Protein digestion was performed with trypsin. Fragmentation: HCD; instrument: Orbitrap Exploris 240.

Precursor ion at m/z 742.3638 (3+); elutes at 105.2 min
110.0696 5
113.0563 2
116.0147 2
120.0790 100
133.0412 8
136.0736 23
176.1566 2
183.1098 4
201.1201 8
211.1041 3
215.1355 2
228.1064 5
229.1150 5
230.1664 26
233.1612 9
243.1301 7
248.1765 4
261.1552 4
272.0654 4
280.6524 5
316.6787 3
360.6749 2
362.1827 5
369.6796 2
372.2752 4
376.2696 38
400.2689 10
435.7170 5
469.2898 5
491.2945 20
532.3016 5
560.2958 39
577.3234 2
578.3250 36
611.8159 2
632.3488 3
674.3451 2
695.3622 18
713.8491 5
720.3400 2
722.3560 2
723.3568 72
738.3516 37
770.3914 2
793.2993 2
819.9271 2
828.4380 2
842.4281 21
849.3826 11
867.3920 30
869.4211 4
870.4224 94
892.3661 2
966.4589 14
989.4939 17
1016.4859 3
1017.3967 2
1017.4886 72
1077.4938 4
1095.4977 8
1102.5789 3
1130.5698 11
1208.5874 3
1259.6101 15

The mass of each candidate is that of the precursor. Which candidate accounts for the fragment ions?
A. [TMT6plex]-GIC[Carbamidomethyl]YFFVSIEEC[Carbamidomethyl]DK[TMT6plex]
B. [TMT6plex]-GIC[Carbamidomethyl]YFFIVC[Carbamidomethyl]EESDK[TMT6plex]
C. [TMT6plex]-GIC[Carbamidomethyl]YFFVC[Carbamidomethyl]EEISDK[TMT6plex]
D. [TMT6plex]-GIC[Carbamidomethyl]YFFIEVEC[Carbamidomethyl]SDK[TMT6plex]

Candidate D.

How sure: 0.99
Peak labels: 120.0790 is F immonium | 133.0412 is C(cam) immonium | 136.0736 is Y immonium | 201.1201 is internal-EV-CO | 211.1041 is internal-EV-H2O | 215.1355 is internal-IE-CO | 229.1150 is internal-EV | 230.1664 is tag ion | 233.1612 is internal-FI-CO | 243.1301 is internal-IE | 261.1552 is internal-FI | 360.6749 is y4-H2O 2+ | 369.6796 is y4 2+ | 372.2752 is a2 | 376.2696 is y1 | 400.2689 is b2 | 491.2945 is y2 | 532.3016 is a3 | 560.2958 is b3 | 578.3250 is y3 | 695.3622 is a4 | 720.3400 is y4-H2O | 723.3568 is b4 | 738.3516 is y4 | 842.4281 is a5 | 849.3826 is y5-H2O | 867.3920 is y5 | 870.4224 is b5 | 966.4589 is y6 | 989.4939 is a6 | 1017.4886 is b6 | 1077.4938 is y7-H2O | 1095.4977 is y7 | 1102.5789 is a7 | 1130.5698 is b7 | 1208.5874 is y8 | 1259.6101 is b8